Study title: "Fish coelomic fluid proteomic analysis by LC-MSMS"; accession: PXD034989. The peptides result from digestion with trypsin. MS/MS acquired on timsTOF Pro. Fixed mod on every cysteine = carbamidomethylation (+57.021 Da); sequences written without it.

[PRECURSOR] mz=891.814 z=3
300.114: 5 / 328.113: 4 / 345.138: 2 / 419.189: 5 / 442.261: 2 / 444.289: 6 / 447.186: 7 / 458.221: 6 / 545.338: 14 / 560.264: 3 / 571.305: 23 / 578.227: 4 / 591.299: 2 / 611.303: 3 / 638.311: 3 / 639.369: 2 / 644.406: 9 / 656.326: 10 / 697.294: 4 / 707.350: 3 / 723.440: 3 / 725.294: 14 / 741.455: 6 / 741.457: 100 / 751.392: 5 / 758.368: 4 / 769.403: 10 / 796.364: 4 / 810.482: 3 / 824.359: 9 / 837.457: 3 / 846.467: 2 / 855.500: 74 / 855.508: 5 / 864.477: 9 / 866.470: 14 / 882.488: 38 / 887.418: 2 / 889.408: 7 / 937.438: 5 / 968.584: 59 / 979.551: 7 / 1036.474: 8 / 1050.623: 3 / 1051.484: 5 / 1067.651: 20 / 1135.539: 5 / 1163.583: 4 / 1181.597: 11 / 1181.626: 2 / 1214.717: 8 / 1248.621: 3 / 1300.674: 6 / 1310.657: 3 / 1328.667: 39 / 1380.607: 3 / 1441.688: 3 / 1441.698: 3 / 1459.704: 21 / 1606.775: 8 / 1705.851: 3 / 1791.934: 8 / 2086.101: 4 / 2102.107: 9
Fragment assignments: 444.289: y4, 545.338: y5 +T, 644.406: y6 +V, 741.457: y7 +P, 855.508: y8 +N, 968.584: y9 +I, 1067.651: y10 +V, 1214.717: y11 +F, 1791.934: y16, 442.261: b4, 571.305: b5 +E, 769.403: b7 +PT, 882.488: b8 +L, 1181.597: b11 +PSD, 1328.667: b12 +F, 1459.704: b13 +M, 1606.775: b14 +F, 1705.851: b15 +V, 723.440: y7-H2O, 1050.623: y10-NH3, 2086.101: y19-NH3, 751.392: b7-H2O, 864.477: b8-H2O, 1163.583: b11-H2O, 1310.657: b12-H2O, 1441.698: b13-H2O, 1300.674: a12, 345.138: int(SQE), 447.186: int(PSDF), 458.221: int(ISQE), 578.227: int(PSDFM), 611.303: int(PTLPSD), 725.294: int(PSDFMF)
Best candidate: LISQEPTLPSDFMFVINPVTGVIR
Confidence in the match: 0.99
PTMs: none; Chemical formula: C123H197N29O35S; Theoretical neutral mass: 2672.4248 Da; Bond coverage: 14 of 23; Protein: Cadherin domain-containing protein (A0A8C9Z9J3); Observed mass: 2672.420 Da; Stretches of unproven order: L1-Q4, P6-T7, P9-D11, G21-R24